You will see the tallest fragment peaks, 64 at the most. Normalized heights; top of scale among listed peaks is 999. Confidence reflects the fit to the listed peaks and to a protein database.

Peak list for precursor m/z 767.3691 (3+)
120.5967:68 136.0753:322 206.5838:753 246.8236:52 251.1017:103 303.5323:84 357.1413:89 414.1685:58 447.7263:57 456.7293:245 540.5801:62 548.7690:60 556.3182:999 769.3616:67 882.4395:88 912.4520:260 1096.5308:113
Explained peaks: {"y5": 556.3182, "y9": 912.4520, "y9 2+": 456.7293, "b7": 882.4395, "b9": 1096.5308, "b9 2+": 548.7690, "y9-H2O 2+": 447.7263, "PGSD internal": 357.1413, "imm(Y)": 136.0753}
Assignment: LM(ox)LEHELVDYEPGSDPGNLR
How sure: strong
Precursor mass error: +2.8 ppm
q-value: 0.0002
Protein: Threonine--tRNA ligase (thrS, Q8U176)
Protein positions: 210-229
Organism: Pyrococcus furiosus
Observed mass: 2299.085 Da
Order not shown by the fragments: L1-L7, V8-D9, Y10-E11, P12-D15, P16-R20

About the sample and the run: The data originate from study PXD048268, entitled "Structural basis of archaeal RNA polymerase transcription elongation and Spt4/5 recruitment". The material is from Pyrococcus furiosus. His-tag pulldown on MagneHis beads from lysed cells, acetone precipitation, SDS-PAGE with 23 gel slices, in-gel trypsin digestion, C18 nanoLC, Q Exactive HF DDA Top30; Mascot-merged results per lane. Sample details: strain: HisOnly; material: His-tag affinity eluate from cell lysate; genotype: plasmid expressing 6xHis-tag only; treatment: pulldown bait: His-tag only (control); time: 12 hours growth; medium: half-strength SME with yeast extract, peptone, pyruvate; setting: 95 °C, anaerobic. Protease: trypsin. Mass spectrometer used: Q Exactive HF.